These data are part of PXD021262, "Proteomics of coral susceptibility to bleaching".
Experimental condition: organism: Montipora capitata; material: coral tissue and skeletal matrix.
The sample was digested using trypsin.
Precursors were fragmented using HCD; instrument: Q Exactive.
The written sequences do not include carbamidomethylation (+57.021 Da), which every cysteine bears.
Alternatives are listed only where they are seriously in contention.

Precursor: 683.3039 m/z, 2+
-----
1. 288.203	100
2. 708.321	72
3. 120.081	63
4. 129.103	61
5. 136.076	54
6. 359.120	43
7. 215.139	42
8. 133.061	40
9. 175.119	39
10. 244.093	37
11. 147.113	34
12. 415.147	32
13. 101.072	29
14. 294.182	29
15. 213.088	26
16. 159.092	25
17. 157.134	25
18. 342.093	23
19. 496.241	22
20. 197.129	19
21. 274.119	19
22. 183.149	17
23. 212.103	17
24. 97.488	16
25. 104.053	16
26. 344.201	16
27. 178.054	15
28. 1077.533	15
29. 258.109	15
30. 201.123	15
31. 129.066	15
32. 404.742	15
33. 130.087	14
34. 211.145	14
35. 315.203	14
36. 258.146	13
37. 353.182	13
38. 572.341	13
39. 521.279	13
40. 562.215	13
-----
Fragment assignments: 708.321: y6, 120.081: imm(F), 129.103: y1-18, 359.120: b3, 244.093: b2, 147.113: y1, 415.147: internal-PDSD, 101.072: imm(Q), 294.182: y2, 159.092: imm(W), 342.093: b3-17, 496.241: y4, 130.087: y1-17, 562.215: internal-PDSDF
Candidates:
#1 DQDWIPDSDFK 0.99
Modified residues: none | Precursor error: +3.5 ppm | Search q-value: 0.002 | Measured neutral mass: 1364.593 Da